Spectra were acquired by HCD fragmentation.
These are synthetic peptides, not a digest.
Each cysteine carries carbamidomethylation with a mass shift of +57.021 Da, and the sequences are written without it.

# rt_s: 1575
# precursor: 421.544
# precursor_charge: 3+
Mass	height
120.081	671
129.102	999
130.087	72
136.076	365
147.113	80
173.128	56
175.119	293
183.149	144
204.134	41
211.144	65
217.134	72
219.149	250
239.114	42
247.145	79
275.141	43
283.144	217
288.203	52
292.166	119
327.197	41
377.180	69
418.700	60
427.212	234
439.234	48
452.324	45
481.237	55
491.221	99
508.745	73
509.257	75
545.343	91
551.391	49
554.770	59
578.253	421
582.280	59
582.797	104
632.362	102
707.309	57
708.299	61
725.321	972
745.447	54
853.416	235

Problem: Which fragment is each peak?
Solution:
m/z 175.119: y1
m/z 377.180: y3
m/z 491.221: y4
m/z 578.253: y5
m/z 725.321: y6
m/z 853.416: y7
m/z 427.212: y7^2
m/z 508.745: y8^2
m/z 582.280: y9^2
m/z 247.145: b2
m/z 707.309: y6-H2O
m/z 708.299: y6-NH3
m/z 418.700: y7-NH3^2
m/z 219.149: a2
m/z 292.166: internal-YK
m/z 439.234: internal-FYK
m/z 120.081: imm F
m/z 136.076: imm Y

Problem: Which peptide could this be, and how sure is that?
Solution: VFYKFSNSDR
Confidence in the match: 99%

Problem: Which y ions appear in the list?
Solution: y1, y3, y4, y5, y6, y7, y8 and y9.

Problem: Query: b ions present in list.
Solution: b2.